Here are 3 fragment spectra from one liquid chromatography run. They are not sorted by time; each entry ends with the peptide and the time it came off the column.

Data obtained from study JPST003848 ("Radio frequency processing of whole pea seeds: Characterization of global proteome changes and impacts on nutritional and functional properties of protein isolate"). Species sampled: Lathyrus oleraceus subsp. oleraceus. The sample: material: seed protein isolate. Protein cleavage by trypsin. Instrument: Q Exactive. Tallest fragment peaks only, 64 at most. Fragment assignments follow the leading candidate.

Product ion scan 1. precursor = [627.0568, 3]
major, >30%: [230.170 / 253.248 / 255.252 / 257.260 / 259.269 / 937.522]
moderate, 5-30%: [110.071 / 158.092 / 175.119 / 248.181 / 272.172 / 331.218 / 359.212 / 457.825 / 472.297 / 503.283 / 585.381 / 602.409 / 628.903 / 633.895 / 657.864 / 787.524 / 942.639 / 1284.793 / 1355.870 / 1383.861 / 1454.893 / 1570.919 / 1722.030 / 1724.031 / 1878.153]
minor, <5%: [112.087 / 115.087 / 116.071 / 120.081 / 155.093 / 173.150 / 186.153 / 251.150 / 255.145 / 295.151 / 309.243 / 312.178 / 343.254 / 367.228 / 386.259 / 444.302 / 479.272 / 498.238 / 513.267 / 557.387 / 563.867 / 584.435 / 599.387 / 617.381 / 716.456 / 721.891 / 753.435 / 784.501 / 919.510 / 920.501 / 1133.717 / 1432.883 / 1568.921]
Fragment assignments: 175.12 [y1], 312.18 [y2], 753.44 [y7], 937.52 [y9], 359.21 [b1], 472.30 [b2], 585.38 [b3], 942.64 [b4], 563.87 [b6²⁺], 599.39 [b7²⁺], 1284.79 [b8], 1383.86 [b9], 1454.89 [b10], 784.50 [b11²⁺], 158.09 [y1-NH3], 295.15 [y2-NH3], 479.27 [y4-NH3], 919.51 [y9-H2O], 920.50 [y9-NH3], 633.90 [b8-H2O²⁺], 331.22 [a1], 444.30 [a2], 557.39 [a3], 1355.87 [a9], 513.27 [int. PSASVA], 584.44 [int. LLK[TMT6plex]], 110.07 [H immonium], 112.09 [R-NH3 immonium], 230.17 [whole tag]
Sequences that fit:
* [TMT6plex]-ELLK[TMT6plex]PSASVALHR (prob. 99%)
tR = 43.4 min

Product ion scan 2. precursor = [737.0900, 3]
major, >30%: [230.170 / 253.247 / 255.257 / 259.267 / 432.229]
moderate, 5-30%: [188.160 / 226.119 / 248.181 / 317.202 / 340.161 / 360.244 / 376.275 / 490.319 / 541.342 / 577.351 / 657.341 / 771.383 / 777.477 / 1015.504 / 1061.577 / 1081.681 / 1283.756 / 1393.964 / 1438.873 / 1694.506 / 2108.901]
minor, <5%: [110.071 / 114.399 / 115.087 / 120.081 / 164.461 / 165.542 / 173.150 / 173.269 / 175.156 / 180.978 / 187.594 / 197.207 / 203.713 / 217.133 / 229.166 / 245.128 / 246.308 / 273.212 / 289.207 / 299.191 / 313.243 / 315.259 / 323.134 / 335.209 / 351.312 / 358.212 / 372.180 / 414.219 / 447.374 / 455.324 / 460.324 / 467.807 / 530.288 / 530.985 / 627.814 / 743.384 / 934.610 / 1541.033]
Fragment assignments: 376.28 [y1], 490.32 [y2], 577.35 [y3], 934.61 [y4], 467.81 [y4²⁺], 1081.68 [y5], 541.34 [y5²⁺], 1438.87 [y8], 317.20 [b1], 432.23 [b2], 657.34 [b4], 771.38 [b5], 1015.50 [b7], 414.22 [b2-H2O], 289.21 [a1], 743.38 [a5], 340.16 [int. PQN], 358.21 [int. PFI], 120.08 [F immonium], 230.17 [whole tag]
Sequences that fit:
* [TMT6plex]-SDPQNPFIFK[TMT6plex]SNK[TMT6plex] (prob. 99%)
tR = 52.6 min

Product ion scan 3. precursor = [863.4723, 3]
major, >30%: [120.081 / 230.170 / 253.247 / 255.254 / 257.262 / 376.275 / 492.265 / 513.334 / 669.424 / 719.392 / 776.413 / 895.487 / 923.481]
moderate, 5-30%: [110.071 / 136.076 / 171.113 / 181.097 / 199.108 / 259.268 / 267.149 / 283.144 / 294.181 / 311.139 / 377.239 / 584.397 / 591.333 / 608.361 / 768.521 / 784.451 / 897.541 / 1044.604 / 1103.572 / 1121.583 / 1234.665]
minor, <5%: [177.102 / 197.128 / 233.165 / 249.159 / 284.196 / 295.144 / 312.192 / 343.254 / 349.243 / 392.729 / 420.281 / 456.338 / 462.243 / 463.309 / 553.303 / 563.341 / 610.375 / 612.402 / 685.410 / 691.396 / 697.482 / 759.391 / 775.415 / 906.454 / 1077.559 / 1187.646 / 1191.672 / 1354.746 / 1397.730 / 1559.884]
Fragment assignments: 376.28 [y1], 513.33 [y2], 612.40 [y3], 669.42 [y4], 784.45 [y5], 392.73 [y5²⁺], 897.54 [y6], 1044.60 [y7], 1191.67 [y8], 1354.75 [y9], 377.24 [b1], 492.27 [b2], 591.33 [b3], 719.39 [b4], 776.41 [b5], 923.48 [b6], 1121.58 [b8], 1234.67 [b9], 1397.73 [b10], 759.39 [b5-NH3], 906.45 [b6-NH3], 1103.57 [b8-H2O], 349.24 [a1], 563.34 [a3], 691.40 [a4], 895.49 [a6], 171.11 [int. PT-CO], 181.10 [int. PT-H2O], 199.11 [int. PT], 267.15 [int. FF-CO], 283.14 [int. YF-CO], 294.18 [int. PTI-H2O], 295.14 [int. FF], 311.14 [int. YF], 312.19 [int. PTI], 110.07 [H immonium], 120.08 [F immonium], 136.08 [Y immonium], 230.17 [whole tag]
Sequences that fit:
* [TMT6plex]-FDVQGFPTIYFFIDGVHK[TMT6plex] (prob. 99%)
tR = 92.4 min